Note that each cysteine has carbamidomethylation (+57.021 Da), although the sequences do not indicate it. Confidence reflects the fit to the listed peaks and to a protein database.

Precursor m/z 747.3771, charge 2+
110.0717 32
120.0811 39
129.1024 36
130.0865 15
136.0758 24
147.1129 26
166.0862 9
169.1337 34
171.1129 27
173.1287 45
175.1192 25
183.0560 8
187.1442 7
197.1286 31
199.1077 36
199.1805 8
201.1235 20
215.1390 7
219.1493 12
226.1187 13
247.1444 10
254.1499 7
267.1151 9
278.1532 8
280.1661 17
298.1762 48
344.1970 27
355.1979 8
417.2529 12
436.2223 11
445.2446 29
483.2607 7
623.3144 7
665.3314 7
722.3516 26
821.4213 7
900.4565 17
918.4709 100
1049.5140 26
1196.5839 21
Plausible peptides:
  TPVFMPVGTQGTMK (confidence 99%)
Formula: C66H108N16O19S2 | Precursor mass error: -1.4 ppm | Matched intensity: 74% | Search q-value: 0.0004
Ions assigned:
110.0717 32 n/a
120.0811 39 immonium F
129.1024 36 y1-H2O
130.0865 15 y1-NH3
136.0758 24 n/a
147.1129 26 y1
166.0862 9 n/a
169.1337 34 int(PV-CO)
171.1129 27 a2
173.1287 45 n/a
175.1192 25 n/a
183.0560 8 n/a
187.1442 7 n/a
197.1286 31 int(PV)
199.1077 36 b2
199.1805 8 n/a
201.1235 20 n/a
215.1390 7 n/a
219.1493 12 int(VF-CO)
226.1187 13 n/a
247.1444 10 int(VF)
254.1499 7 int(PVG)
267.1151 9 n/a
278.1532 8 y2
280.1661 17 b3-H2O
298.1762 48 b3
344.1970 27 int(PVF)
355.1979 8 int(PVGT)
417.2529 12 a4
436.2223 11 y4
445.2446 29 b4
483.2607 7 n/a
623.3144 7 n/a
665.3314 7 y6
722.3516 26 y7
821.4213 7 y8
900.4565 17 y9-H2O
918.4709 100 y9
1049.5140 26 y10
1196.5839 21 y11

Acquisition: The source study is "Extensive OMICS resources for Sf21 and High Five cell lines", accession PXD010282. Organisms in this study: Spodoptera frugiperda and Trichoplusia ni. Sample conditions: strain: Sf21; material: cells; extract: tryptic peptides, high pH reversed-phase prefractionated; method: MaxQuant Andromeda peak list, HCD FTMS. The peptides come from proteins digested with trypsin. Fragment peaks have been charge-reduced to 1+ wherever their charge could be determined.